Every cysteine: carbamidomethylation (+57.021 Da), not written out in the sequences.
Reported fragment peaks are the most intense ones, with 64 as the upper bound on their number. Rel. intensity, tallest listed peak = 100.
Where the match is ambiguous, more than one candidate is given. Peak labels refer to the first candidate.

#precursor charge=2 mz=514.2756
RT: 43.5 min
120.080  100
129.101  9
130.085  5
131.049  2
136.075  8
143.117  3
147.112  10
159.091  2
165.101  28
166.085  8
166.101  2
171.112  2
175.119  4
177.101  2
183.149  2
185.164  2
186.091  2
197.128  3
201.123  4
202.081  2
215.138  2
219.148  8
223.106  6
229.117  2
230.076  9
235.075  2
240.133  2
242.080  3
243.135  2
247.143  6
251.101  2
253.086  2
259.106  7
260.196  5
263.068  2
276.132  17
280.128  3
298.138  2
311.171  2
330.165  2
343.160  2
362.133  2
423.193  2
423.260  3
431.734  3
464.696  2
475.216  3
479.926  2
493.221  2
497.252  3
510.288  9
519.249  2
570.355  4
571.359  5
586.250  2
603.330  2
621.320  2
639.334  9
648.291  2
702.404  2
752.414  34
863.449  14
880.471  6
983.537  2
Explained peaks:
  147.112 y1
  260.196 y2
  423.260 y3
  510.288 y4
  639.334 y5
  752.414 y6
  880.471 y7
  276.132 b2
  129.101 y1-H2O
  130.085 y1-NH3
  621.320 y5-H2O
  863.449 y7-NH3
  431.734 y7-H2O(2+)
  259.106 b2-NH3
  215.138 internal LE-CO
  223.106 internal SY-CO
  243.135 internal LE
  251.101 internal SY
  330.165 internal LES
  120.080 imm F
  136.075 imm Y
First choice: FQLESYLK [99%]
Monoisotopic mass: 1026.5386 Da
Mass error: -1.9 ppm
Matched intensity: 64%
Bond coverage: 7 of 7
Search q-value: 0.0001
Taxon: Caenorhabditis elegans
Neutral mass: 1026.537 Da
Order not shown by the fragments: none

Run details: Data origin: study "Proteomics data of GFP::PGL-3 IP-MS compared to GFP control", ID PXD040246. Origin (species): Caenorhabditis elegans. Digestion: trypsin. The instrument in this experiment was Orbitrap Exploris 480; ions were fragmented by HCD.